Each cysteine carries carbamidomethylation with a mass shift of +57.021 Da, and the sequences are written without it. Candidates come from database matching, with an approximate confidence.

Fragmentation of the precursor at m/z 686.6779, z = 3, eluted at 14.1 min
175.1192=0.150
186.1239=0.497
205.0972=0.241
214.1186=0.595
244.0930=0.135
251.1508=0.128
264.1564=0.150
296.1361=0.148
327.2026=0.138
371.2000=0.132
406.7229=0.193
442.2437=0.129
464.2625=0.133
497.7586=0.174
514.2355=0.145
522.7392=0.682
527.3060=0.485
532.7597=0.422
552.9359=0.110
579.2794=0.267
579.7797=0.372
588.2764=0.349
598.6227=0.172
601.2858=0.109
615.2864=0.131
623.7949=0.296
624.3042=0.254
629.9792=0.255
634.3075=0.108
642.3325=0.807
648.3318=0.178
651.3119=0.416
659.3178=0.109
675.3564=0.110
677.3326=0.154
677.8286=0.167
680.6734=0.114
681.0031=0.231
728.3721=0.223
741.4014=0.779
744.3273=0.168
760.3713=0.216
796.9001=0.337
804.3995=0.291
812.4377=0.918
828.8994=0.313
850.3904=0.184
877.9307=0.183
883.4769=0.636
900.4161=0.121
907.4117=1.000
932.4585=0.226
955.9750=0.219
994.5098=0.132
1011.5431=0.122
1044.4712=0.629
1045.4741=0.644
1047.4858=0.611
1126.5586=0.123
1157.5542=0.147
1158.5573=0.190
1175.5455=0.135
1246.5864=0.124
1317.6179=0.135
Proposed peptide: FGVSRQEQDQAAVDSHRK
Probability correct: 99%
PTMs: none
Theoretical neutral mass: 2057.0039 Da
Precursor error: +3.9 ppm
Intensity explained: 46%
Backbone bonds with an ion: 12 of 17
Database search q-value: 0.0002
Protein: 3-ketoacyl-CoA thiolase 2, peroxisomal (PED1, Q56WD9)
Protein's organism: Arabidopsis thaliana
Order not shown by the fragments: S4-Q6, S15-K18
Annotated peaks:
| m/z | ion |
|---|---|
| 812.4377 | y7 |
| 642.3325 | y5 |
| 741.4014 | y6 |
| 883.4769 | y8 |
| 1047.4858 | b9 |
| 527.3060 | y4 |
| 588.2764 | b10(2+) |
| 623.7949 | b11(2+) |
| 804.3995 | b7 |
| 205.0972 | b2 |
| 681.0031 | parent-NH3(3+) |
| 932.4585 | b8 |
| 955.9750 | y17(2+) |
| 406.7229 | y7(2+) |
| 877.9307 | y15(2+) |
| 497.7586 | y9-NH3(2+) |
| 264.1564 | y4(2+) |
| 1317.6179 | b12 |
| 1175.5455 | b10 |
| 244.0930 | QD internal |
| 371.2000 | y6(2+) |
| 994.5098 | y9-NH3 |
| 615.2864 | b11-NH3(2+) |
| 442.2437 | y8(2+) |
| 1246.5864 | b11 |
| 1126.5586 | y10 |
| 1011.5431 | y9 |
| 680.6734 | parent-H2O(3+) |
| 675.3564 | b6 |
| 659.3178 | b12(2+) |

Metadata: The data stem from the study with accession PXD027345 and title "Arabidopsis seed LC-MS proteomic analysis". Sample species: Arabidopsis thaliana. Experimental condition: strain: Columbia-0; material: germinating seeds; genotype: wild type; extract: total protein, chloroform/methanol precipitation, tryptic digest. The peptides come from proteins digested with trypsin. Instrument and fragmentation method: Q Exactive HF, HCD.